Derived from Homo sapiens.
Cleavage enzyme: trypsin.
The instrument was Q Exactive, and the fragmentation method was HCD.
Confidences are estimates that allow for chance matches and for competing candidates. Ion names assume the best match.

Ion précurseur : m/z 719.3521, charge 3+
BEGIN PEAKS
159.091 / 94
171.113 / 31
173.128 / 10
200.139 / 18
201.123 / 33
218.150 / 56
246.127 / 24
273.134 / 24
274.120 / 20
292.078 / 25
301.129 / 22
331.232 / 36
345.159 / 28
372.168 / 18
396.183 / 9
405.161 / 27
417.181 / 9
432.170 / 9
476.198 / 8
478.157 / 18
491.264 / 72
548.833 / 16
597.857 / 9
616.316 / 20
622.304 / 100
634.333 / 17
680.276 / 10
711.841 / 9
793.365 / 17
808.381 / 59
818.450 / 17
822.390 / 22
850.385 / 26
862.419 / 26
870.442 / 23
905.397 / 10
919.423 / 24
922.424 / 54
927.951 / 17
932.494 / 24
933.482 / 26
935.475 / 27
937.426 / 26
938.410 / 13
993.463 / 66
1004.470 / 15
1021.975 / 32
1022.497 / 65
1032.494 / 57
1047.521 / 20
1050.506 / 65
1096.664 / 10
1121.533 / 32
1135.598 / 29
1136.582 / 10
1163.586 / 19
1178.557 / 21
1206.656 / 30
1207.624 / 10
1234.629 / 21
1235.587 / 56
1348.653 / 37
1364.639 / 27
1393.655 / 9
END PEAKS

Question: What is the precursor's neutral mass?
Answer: 2155.034 Da, from (m/z − 1.00728) × 3.

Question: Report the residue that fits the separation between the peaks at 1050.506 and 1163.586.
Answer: The spacing of 113.080 matches leucine or isoleucine (L/I), whose residue mass is 113.084.

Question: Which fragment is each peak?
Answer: 218.150 = y2, 331.232 = y3, 491.264 = y4, 622.304 = y5, 808.381 = y6, 922.424 = y7, 993.463 = y8, 870.442 = y15(2+), 927.951 = y16(2+), 1021.975 = y18(2+), 171.113 = b2, 417.181 = b4, 793.365 = b7, 850.385 = b8, 1050.506 = b10, 1163.586 = b11, 1234.629 = b12, 1348.653 = b13, 200.139 = y2-H2O, 201.123 = y2-NH3, 396.183 = y6-NH3(2+), 905.397 = y7-NH3, 1032.494 = b10-H2O, 822.390 = a8, 1135.598 = a11, 246.127 = internal C[Carbamidomethyl]L-CO, 273.134 = internal NW-CO, 274.120 = internal C[Carbamidomethyl]L, 292.078 = internal MC[Carbamidomethyl], 301.129 = internal NW, 345.159 = internal C[Carbamidomethyl]LA, 372.168 = internal ANW, 405.161 = internal MC[Carbamidomethyl]L, 432.170 = internal NWM, 476.198 = internal MC[Carbamidomethyl]LA, 478.157 = internal WMC[Carbamidomethyl], 159.091 = W immonium

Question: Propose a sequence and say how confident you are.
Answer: {"LGMDGYRGISLANWMC[Carbamidomethyl]LAK": 0.99}

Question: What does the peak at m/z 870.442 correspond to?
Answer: m/z 870.442 corresponds to y15(2+), i.e. the last 15 residues (GYRGISLANWMCLAK), charge 2+.

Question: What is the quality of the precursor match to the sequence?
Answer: -1.5 ppm, based on a calculated m/z of 719.3532.

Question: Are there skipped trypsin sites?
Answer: 1 missed, following R7.